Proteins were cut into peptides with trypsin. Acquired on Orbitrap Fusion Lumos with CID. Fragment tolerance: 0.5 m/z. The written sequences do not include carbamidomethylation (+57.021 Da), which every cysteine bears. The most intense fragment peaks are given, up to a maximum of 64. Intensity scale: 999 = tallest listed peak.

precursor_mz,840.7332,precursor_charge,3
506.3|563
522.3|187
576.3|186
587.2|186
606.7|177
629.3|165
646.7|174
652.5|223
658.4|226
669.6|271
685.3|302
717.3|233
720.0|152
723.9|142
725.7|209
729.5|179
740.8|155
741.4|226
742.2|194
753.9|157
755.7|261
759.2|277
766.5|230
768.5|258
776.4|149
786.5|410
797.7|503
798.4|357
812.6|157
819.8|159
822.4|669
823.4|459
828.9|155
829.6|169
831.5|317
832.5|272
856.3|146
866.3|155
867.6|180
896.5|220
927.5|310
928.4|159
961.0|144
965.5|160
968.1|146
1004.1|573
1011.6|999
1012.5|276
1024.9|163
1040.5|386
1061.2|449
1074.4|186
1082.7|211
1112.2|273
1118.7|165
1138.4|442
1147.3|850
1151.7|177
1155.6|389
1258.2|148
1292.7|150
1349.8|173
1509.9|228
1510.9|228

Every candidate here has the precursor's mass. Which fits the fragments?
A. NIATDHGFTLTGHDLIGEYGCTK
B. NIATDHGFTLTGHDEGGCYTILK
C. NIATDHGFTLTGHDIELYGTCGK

Option: C; peptide: NIATDHGFTLTGHDIELYGTCGK. A count of matched b and y ions gives 14 for A, 14 for B and 17 for C.

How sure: 0.99
Peak labels:
522.3: y(5)
646.7: y(11)^2
669.6: y(18)^3
685.3: y(6)
720.0: b(20)^3
740.8: b(14)^2
797.7: b(15)^2
798.4: y(7)
856.3: b(8)
927.5: y(8)
928.4: y(8)+i
1040.5: y(9)
1061.2: y(19)^2
1147.3: y(21)^2
1155.6: y(10)
1292.7: y(11)